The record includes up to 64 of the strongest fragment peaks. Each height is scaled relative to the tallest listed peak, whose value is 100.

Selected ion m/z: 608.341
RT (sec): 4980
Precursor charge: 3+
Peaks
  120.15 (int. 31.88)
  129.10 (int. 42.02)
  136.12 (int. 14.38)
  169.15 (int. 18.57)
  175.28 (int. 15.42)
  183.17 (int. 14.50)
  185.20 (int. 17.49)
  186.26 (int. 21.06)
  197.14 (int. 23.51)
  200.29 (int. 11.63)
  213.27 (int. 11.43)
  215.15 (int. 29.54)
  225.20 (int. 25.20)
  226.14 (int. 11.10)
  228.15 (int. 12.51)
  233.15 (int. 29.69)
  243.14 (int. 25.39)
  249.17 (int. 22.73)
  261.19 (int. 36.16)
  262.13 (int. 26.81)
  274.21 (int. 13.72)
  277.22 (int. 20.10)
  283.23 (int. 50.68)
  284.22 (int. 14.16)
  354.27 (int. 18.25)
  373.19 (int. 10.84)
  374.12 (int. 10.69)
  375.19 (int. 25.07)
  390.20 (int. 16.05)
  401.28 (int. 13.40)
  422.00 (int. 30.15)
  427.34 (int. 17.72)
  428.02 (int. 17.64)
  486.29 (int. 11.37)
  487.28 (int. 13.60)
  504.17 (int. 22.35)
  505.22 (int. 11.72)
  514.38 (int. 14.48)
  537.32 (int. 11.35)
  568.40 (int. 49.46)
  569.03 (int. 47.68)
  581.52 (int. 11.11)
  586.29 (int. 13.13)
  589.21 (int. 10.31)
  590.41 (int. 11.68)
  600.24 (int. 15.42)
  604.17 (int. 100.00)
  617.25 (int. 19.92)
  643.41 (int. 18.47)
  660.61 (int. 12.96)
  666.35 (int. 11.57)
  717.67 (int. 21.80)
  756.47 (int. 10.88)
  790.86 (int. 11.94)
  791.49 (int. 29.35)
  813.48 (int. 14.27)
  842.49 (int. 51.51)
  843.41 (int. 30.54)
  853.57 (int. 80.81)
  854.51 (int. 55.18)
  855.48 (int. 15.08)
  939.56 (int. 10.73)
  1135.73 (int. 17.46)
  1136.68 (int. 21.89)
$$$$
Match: [Acetyl]-AEM[Oxidation]NIAPGKPLELLLR
Estimated probability: 75%
Could also be: anything else 25%
Measured neutral mass: 1822.001 Da
Interpreted peaks: y1 175.28, y3 401.28, y4 514.38, y5 643.41, y6 756.47, y7 853.57, y7++ 427.34, y10 1135.73, y10++ 568.40, y11++ 604.17, y12++ 660.61, y13++ 717.67, y14++ 790.86, b2 243.14, b3 390.20, b4 504.17, b5 617.25, b8 842.49, b8++ 422.00, b2-H2O 225.20, b5-NH3 600.24, a2 215.15, b8 M+1 843.41, y7 M+1 854.51

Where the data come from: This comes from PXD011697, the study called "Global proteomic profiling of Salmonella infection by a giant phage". Proteolytic enzyme: trypsin. Data were collected on Orbitrap Fusion Lumos. Expect fragment mass errors of up to 0.5 m/z.